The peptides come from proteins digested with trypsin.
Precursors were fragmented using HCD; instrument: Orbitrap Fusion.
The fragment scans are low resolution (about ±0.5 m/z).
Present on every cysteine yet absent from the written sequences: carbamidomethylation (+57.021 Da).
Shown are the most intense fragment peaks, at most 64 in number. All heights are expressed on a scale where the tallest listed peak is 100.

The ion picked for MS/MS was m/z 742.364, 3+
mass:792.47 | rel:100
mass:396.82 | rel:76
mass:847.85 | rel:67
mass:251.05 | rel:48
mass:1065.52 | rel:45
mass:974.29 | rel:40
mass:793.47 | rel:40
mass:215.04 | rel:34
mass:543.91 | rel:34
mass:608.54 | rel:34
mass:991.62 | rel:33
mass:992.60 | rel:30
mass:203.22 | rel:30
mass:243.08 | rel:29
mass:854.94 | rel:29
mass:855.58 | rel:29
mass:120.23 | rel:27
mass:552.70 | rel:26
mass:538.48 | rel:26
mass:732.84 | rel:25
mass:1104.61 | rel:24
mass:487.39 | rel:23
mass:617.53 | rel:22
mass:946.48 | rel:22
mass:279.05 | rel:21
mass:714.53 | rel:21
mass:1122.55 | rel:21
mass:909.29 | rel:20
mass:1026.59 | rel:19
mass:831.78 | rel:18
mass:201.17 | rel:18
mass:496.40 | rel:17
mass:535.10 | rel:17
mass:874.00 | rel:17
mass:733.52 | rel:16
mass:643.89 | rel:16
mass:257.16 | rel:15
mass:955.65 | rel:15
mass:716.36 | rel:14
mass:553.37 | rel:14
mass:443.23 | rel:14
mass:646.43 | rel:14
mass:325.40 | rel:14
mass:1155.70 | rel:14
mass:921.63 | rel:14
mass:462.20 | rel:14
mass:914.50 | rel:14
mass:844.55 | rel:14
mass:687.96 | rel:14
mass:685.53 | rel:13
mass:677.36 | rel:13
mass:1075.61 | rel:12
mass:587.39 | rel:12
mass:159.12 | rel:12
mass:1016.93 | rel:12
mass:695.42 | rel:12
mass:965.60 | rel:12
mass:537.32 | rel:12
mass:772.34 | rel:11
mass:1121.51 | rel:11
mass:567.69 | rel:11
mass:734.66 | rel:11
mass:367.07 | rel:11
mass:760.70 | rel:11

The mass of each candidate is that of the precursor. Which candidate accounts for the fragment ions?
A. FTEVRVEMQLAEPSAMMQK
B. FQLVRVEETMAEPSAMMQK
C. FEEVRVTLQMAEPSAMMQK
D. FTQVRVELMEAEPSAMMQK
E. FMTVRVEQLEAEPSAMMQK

E fits best.

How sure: almost certain
Fragment matches: 120.23 imm(F), 251.05 a2, 257.16 y2-H2O, 279.05 b2, 396.82 y7(2+), 496.40 b8(2+), 537.32 y4, 543.91 b9-H2O(2+), 608.54 y5, 617.53 b10(2+) or b5-H2O, 677.36 y6-H2O, 695.42 y6, 792.47 y7, 793.47 y7 13C, 874.00 y15(2+), 921.63 y8, 974.29 y17(2+), 991.62 b8, 1104.61 b9, 1121.51 y10